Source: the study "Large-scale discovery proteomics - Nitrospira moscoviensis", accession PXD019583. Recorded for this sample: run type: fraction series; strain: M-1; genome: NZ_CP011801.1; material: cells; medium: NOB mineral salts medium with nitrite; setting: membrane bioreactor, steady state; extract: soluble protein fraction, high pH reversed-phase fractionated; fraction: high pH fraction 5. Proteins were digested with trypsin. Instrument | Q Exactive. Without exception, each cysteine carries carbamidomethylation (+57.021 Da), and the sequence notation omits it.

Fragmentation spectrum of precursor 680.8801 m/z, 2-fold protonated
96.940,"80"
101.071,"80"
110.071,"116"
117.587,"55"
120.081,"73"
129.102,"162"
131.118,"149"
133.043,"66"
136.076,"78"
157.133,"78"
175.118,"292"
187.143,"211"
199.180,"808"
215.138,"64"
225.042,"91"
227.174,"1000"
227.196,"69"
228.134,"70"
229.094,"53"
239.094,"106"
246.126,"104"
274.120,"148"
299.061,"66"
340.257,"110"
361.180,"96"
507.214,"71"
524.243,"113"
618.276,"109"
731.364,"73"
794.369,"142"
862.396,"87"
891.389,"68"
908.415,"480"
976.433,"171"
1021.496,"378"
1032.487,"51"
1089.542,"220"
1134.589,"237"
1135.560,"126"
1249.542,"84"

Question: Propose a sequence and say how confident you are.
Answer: ILIINNGVYGER - 0.99

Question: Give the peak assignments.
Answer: immonium Y at 136.076, y1 at 175.118, a2 at 199.180, b2 at 227.174, internal IN at 228.134, internal NN at 229.094, b3 at 340.257, y3 at 361.180, y4-NH3 at 507.214, y4 at 524.243, y7 at 794.369, y8-NH3 at 891.389, y8 at 908.415, y9 at 1021.496, y10 at 1134.589